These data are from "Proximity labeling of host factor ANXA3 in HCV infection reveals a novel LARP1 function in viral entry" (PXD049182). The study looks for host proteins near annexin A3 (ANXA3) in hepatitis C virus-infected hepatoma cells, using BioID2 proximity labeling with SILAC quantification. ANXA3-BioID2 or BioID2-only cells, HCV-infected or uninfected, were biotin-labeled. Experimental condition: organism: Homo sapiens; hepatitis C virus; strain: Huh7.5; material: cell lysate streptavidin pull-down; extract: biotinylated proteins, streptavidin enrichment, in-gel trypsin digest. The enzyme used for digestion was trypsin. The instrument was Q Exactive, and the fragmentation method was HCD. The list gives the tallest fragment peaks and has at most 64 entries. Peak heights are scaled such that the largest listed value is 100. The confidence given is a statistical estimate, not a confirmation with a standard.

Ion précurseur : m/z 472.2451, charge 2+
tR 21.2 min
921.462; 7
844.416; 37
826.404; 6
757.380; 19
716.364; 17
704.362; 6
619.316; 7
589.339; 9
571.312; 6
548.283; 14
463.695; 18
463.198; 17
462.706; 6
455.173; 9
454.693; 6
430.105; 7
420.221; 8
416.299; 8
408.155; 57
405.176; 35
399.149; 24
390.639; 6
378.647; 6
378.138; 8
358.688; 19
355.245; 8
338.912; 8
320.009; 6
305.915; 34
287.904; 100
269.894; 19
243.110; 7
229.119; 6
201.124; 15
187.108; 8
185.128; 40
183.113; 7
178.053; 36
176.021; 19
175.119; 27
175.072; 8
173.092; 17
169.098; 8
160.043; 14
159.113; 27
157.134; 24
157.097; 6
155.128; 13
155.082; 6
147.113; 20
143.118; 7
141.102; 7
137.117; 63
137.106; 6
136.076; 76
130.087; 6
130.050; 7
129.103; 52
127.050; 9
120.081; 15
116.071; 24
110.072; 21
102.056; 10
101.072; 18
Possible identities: {"VSGETDLSK[Label:13C(6)15N(2)]": "likely, 80%"}
Precursor neutral mass: 942.476 Da
What each peak is:
y1+ +K[Label:13C(6)15N(2)]: 155.128
y3+ +LS: 355.245
y5+ +TD: 571.312
y7+ +GE: 757.380
y8+ +S: 844.416
b2+ +VS: 187.108
y1-H2O+: 137.117
y8-H2O+: 826.404
b2-H2O+: 169.098
a2+: 159.113
imm(E): 102.056